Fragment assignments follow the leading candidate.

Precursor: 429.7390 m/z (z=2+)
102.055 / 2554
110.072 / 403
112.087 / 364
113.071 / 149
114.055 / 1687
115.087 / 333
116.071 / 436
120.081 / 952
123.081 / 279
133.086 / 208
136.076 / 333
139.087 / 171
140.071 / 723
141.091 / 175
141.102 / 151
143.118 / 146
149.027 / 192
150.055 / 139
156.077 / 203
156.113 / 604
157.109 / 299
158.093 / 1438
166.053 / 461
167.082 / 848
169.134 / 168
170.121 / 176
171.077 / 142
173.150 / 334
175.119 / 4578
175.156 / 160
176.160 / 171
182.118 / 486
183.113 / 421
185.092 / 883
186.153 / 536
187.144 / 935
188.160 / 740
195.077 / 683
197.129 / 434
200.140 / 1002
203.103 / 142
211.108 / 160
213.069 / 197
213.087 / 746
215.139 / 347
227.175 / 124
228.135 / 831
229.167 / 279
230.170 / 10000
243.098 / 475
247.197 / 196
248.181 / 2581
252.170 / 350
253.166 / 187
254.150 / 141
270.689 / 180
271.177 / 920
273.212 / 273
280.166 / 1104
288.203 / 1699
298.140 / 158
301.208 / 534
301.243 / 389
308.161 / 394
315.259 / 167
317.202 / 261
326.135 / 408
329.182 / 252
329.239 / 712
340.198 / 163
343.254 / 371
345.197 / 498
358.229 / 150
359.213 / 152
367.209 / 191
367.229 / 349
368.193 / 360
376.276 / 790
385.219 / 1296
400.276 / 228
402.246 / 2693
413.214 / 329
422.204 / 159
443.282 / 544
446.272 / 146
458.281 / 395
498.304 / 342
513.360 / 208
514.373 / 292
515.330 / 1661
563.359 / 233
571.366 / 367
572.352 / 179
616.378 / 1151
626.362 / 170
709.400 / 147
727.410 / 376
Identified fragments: 102.055 imm E, 112.087 imm R-NH3, 114.055 b1, 157.109 y1-H2O, 158.093 y1-NH3, 175.119 y1, 243.098 b2, 271.177 y2-NH3, 288.203 y2, 326.135 b3-H2O, 329.182 int TLN, 385.219 y3-NH3, 402.246 y3, 498.304 y4-NH3, 515.330 y4, 616.378 y5, 727.410 y6-H2O
Match: (+42.01)-AETLNLR
ID confidence: firm, 99%
Competing matches: none
Modified residues: acetylation on the N-terminus
Chemical formula: C36H63N11O13
Theoretical neutral mass: 857.4607 Da
Precursor error: +3.2 ppm
Intensity explained: 35%
Protein match: Receptor of activated protein kinase C (EHUX00137_LOCUS44267, R1BX73)
Location: 2-8
Stretches of unproven order: none

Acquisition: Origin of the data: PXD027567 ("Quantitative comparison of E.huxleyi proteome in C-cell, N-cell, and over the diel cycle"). Sample organism: Emiliania huxleyi. Cells sonicated in SDS buffer, FASP/on-filter tryptic digest, TMT labelling, C18 desalting; nanoLC (EASY-nLC 1000, C18, 4 h gradient) on Q Exactive HF. Enzymatic digestion was performed using trypsin. The peptide ions were fragmented by HCD; the mass spectrometer was Q Exactive HF.